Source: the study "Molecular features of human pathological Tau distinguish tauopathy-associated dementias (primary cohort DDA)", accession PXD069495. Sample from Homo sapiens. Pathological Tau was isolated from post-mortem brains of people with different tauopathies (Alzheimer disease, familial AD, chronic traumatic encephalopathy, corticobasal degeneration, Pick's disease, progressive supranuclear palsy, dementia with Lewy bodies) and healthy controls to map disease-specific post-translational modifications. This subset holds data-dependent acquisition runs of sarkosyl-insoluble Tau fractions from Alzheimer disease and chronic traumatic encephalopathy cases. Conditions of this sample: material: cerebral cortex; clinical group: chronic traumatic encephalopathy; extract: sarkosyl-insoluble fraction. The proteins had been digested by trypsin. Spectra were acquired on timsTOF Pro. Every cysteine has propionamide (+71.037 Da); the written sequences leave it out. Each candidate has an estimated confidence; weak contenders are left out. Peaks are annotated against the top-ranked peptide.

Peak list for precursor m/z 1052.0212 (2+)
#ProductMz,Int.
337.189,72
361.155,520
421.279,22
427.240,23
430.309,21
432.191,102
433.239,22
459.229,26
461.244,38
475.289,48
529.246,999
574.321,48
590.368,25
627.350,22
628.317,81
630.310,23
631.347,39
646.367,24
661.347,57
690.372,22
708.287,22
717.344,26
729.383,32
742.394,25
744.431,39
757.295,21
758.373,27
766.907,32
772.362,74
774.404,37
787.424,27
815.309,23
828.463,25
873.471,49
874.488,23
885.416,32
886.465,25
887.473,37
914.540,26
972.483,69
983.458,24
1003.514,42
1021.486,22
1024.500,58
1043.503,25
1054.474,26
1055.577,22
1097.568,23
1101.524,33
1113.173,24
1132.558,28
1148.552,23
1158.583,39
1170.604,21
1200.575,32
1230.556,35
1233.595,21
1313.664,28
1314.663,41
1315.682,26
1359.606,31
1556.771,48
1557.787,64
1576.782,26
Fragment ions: 361.155 is y3 +PAC; 432.191 is y4 +A; 529.246 is y5 +P; 628.317 is y6 +V; 772.362 is y8 +GS; 972.483 is y10 +SL; 1101.524 is y11 +E; 1230.556 is y12 +E; 1359.606 is y13 +E; 461.244 is b4; 574.321 is b5 +L; 631.347 is b6 +G; 744.431 is b7 +L; 873.471 is b8 +E; 1200.575 is b11-H2O; 1313.664 is b12-H2O; 1556.771 is b15-H2O; 1043.503 is precursor-NH3²⁺; 337.189 is internal PAPA; 1314.663 is b12-H2O M+1; 1557.787 is b15-H2O M+1
Candidates, best first:
1. FVDVLGLEEESLGSVPAPAC, probability 0.99
Molecular formula: C93H147N21O32S
Monoisotopic mass: 2102.0242 Da
Precursor error: +1.7 ppm
Bond coverage: 12 of 19
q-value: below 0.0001
Source protein: Ubiquitin carboxyl-terminal hydrolase isozyme L1 (UCHL1, P09936)
Residues: 28-47
Protein's organism: Homo sapiens
Stretches of unproven order: F1-V4, S11-L12, G13-S14, P18-C20